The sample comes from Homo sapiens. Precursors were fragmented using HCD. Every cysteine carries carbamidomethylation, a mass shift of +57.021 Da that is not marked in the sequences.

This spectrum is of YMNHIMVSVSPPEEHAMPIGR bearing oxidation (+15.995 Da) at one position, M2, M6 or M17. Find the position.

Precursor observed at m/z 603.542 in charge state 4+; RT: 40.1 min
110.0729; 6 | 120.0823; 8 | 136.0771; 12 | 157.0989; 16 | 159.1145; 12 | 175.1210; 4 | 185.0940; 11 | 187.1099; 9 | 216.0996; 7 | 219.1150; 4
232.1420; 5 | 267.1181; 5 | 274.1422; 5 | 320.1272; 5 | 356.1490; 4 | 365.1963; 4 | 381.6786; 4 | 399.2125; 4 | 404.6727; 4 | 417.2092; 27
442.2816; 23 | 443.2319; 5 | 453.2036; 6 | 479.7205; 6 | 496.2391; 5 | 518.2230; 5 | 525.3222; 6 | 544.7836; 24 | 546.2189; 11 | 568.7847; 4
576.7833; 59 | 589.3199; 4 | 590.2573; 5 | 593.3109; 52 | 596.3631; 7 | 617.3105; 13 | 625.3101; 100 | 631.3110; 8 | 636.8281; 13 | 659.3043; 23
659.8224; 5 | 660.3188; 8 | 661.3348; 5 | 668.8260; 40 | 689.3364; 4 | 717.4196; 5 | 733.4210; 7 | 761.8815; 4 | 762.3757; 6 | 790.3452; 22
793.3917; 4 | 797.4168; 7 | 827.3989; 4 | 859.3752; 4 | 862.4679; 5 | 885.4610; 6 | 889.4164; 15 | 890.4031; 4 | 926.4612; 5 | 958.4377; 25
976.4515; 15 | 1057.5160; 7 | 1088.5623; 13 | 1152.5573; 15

M17 carries the modification: YMNHIMVSVSPPEEHAM[Oxidation]PIGR. It is M17, and not M6, that fits y10^2 at 576.7833, y11^2 at 625.3101 and y12^2 at 668.8260. Evidence: y10^2 at 576.7833, y11^2 at 625.3101 and y12^2 at 668.8260. Fits M17. Does not fit M2.

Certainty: 0.99
Peak identities: 175.12 (y1), 232.14 (y2), 442.28 (y4), 589.32 (y5), 797.42 (y7), 399.21 (y7^2), 926.46 (y8), 1152.56 (y10), 576.78 (y10^2), 625.31 (y11^2), 417.21 (y11^3), 668.83 (y12^2), 761.88 (y14^2), 546.22 (b4), 659.30 (b5), 790.35 (b6), 889.42 (b7), 976.45 (b8), 525.32 (y5-CH4SO), 733.42 (y7-CH4SO), 862.47 (y8-CH4SO), 1088.56 (y10-CH4SO), 544.78 (y10-CH4SO^2), 593.31 (y11-CH4SO^2), 636.83 (y12-CH4SO^2), 659.82 (y12-H2O^2), 660.32 (y12-NH3^2), 958.44 (b8-H2O), 479.72 (b8-H2O^2), 1057.52 (b9-H2O), 267.12 (a2), 518.22 (a4), 631.31 (a5), 157.10 (internal SP-CO), 159.11 (internal VS-CO), 185.09 (internal SP), 187.11 (internal VS), 274.14 (internal SVS), 356.15 (internal PEE), 365.20 (internal NHI), 453.20 (internal PPEE), 496.24 (internal MNHI), 110.07 (imm. H), 136.08 (imm. Y)